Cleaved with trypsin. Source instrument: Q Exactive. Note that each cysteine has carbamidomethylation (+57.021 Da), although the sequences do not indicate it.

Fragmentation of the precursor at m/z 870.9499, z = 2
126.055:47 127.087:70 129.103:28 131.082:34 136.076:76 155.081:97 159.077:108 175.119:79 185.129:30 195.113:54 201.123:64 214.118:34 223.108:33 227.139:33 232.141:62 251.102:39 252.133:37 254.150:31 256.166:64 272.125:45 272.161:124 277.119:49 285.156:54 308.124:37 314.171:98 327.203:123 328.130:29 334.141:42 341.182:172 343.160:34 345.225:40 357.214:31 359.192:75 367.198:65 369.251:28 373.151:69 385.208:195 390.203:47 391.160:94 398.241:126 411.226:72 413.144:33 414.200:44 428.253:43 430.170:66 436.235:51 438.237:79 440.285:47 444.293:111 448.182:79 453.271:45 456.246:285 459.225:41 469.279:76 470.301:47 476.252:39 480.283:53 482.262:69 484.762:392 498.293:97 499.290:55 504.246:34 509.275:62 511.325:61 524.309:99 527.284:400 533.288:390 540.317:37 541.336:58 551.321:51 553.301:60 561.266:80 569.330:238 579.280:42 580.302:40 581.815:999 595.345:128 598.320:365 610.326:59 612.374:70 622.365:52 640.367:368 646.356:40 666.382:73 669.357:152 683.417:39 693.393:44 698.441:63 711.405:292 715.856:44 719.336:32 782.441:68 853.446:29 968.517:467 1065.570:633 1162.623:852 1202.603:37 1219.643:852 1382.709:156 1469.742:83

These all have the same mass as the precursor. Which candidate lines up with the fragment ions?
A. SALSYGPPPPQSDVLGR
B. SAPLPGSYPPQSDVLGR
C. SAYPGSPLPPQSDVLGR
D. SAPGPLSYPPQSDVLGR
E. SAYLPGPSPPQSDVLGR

Select A (SALSYGPPPPQSDVLGR). Matching b and y ions: 20 for A, 10 for B, 9 for C, 10 for D and 9 for E.

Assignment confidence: secure, 99%
Interpreted peaks: 175.119 is y1; 232.141 is y2; 345.225 is y3; 444.293 is y4; 646.356 is y6; 436.235 is y8^2; 968.517 is y9; 484.762 is y9^2; 1065.570 is y10; 533.288 is y10^2; 1162.623 is y11; 581.815 is y11^2; 1219.643 is y12; 610.326 is y12^2; 1382.709 is y13; 1469.742 is y14; 159.077 is b2; 272.161 is b3; 359.192 is b4; 579.280 is b6; 853.446 is y8-H2O; 476.252 is y9-NH3^2; 254.150 is b3-H2O; 341.182 is b4-H2O; 504.246 is b5-H2O; 561.266 is b6-H2O; 131.082 is a2; 127.087 is internal GP-CO; 155.081 is internal GP; 185.129 is internal AL; 195.113 is internal PP; 201.123 is internal LS; 223.108 is internal SY-CO; 251.102 is internal SY; 252.133 is internal GPP; 308.124 is internal SYG; 385.208 is internal DVLG; 136.076 is imm. Y